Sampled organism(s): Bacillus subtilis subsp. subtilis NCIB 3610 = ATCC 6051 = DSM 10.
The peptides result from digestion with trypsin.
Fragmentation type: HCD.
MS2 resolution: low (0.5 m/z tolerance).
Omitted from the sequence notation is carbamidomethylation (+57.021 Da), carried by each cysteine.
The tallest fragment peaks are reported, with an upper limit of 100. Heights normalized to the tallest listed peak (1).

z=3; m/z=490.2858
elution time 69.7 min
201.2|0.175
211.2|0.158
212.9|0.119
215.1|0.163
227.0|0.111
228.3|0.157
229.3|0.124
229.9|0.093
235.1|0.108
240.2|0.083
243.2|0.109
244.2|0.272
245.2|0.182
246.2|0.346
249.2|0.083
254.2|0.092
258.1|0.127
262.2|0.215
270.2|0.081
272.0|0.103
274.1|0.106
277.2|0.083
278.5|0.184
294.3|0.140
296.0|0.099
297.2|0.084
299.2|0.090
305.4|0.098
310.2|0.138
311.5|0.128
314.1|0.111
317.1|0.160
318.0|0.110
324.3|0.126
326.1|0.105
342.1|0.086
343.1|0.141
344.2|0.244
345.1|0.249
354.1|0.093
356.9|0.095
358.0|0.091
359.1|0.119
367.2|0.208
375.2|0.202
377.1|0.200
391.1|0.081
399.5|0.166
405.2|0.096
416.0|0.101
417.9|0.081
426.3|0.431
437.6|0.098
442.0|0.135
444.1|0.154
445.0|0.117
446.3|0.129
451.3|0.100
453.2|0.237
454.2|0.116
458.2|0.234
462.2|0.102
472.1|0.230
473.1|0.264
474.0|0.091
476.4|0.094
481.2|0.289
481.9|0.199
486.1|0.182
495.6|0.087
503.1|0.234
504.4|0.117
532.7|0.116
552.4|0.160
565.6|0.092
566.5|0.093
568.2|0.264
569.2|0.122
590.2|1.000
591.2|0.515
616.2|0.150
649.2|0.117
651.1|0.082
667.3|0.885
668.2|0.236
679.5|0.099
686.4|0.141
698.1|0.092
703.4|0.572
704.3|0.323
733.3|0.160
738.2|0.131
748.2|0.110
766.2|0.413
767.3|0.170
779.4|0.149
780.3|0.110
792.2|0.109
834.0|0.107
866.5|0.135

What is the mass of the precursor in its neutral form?
It is 1467.836 Da, since (m/z − 1.00728) × 3 gives that value.

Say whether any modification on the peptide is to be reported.
The answer is no.

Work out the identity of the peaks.
590.2 [y5] | 667.3 [b6] | 703.4 [y6] | 591.2 [y5 M+1] | 766.2 [b7] | 246.2 [y2] | 704.3 [y6 M+1] | 668.2 [b6 M+1] | 767.3 [b7 M+1] | 317.1 [y3] | 310.2 [b3] | 405.2 [b4-18]

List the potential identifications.
- VPLLEDVLSWAVK 99%

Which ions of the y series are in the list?
y2, y3, y5 and y6.